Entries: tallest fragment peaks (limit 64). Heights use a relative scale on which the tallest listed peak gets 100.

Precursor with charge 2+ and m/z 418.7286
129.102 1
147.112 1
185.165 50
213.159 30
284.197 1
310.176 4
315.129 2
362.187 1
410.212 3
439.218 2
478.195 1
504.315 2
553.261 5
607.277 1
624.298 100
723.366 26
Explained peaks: y1-H2O = 129.102, y1 = 147.112, a2 = 185.165, b2 = 213.159, b3 = 284.197, y2 = 310.176, internal ANE = 315.129, y6++ = 362.187, parent-NH3++ = 410.212, y3 = 439.218, internal ANEY = 478.195, y4 = 553.261, y5-NH3 = 607.277, y5 = 624.298, y6 = 723.366
Best candidate: IVANEYK
Confidence in the match: 99%
Could also be: none in contention
Chemical formula: C38H61N9O12; Precursor mass error: -1.6 ppm; Cleavages seen: 6 of 6; Measured neutral mass: 835.443 Da; Order not shown by the fragments: none

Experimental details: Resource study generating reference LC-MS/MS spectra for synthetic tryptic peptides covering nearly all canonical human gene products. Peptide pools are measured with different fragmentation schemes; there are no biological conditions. Sample conditions: run type: standard. Peptides were fragmented with HCD. Origin: chemical peptide synthesis.